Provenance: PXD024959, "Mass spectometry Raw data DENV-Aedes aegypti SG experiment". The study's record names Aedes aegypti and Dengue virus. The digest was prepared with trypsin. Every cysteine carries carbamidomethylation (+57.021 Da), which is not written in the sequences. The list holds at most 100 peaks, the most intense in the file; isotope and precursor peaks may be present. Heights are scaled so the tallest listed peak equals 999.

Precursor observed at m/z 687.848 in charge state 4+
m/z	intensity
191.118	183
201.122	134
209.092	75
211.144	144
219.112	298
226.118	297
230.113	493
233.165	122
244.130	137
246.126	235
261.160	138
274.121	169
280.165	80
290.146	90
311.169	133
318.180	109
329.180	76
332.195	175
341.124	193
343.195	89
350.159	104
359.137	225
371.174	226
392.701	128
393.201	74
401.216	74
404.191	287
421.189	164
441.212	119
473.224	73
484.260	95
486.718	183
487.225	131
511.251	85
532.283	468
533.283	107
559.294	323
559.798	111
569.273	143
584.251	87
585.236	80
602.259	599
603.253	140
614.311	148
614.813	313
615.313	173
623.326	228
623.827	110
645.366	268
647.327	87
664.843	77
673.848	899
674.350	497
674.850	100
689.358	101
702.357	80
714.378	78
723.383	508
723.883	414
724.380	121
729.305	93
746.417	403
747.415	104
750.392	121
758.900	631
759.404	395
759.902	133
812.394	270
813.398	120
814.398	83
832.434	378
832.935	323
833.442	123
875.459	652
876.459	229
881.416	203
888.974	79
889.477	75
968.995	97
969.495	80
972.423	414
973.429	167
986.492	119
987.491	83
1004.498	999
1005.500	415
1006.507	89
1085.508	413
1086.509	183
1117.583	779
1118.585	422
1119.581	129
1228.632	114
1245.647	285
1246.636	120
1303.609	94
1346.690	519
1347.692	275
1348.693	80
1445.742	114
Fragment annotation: int FA-CO (191.118); int VT (201.122); int PL (211.144); int FA (219.112); b2-H2O (226.118); int TQ (230.113); int LF-CO (233.165); b2 (244.130); int LC-CO (246.126); int LF (261.160); int LC (274.121); y2 (290.146); int VTQ-H2O (311.169); int FAV (318.180); int VTQ (329.180); int LFA (332.195); int PTC-H2O (341.124); int TQL (343.195); b6(2+) (350.159); int PTC (359.137); int CPL (371.174); y3 (404.191); int CLF (421.189); int LEET (473.224); int PLCL (484.260); b8(2+) (486.718); y4 (532.283); y4+i (533.283); y9(2+) (559.294); y9(2+)+i (559.798); int PTCPL (569.273); b5-H2O (584.251); b5-NH3 (585.236); b5 (602.259); y10-H2O(2+) (614.311); y10-NH3(2+) (614.813); y10-NH3(2+)+i (615.313); y10(2+) (623.326); y10(2+)+i (623.827); y5 (645.366); y11-H2O(2+) (664.843); y11(2+) (673.848); y11(2+)+i (674.350); y11(2+)+2i (674.850); y12-H2O(2+) (714.378); y12(2+) (723.383); y12(2+)+i (723.883); y12(2+)+2i (724.380); int PTCPLC (729.305); y6 (746.417); y6+i (747.415); y13-NH3(2+) (750.392); y13(2+) (758.900); y13(2+)+i (759.404); y13(2+)+2i (759.902); b7 (812.394); b7+i (813.398); b7+2i (814.398); y14(2+) (832.434); y14(2+)+i (832.935); y14(2+)+2i (833.442); y7 (875.459); y7+i (876.459); y15(2+) (888.974); y15(2+)+i (889.477); y16(2+) (968.995); y16(2+)+i (969.495); b8 (972.423); b8+i (973.429); y8-H2O (986.492); y8-H2O+i (987.491); y8 (1004.498); y8+i (1005.500); y8+2i (1006.507); b9 (1085.508); b9+i (1086.509); y9 (1117.583); y9+i (1118.585); y9+2i (1119.581); y10 (1245.647); b11 (1303.609); y11 (1346.690); y11+i (1347.692); y11+2i (1348.693); y12 (1445.742)
Possible identities:
1) DKPTCPLCLFAVTQLEETIKNDR: 99%
Mods: only the fixed ones
Chemical formula: C118H194N32O39S2
Bonds covered: 18 of 22
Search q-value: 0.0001
Observed mass: 2747.363 Da
Residues whose order the peaks leave open: D1-K2, P3-C5, D22-R23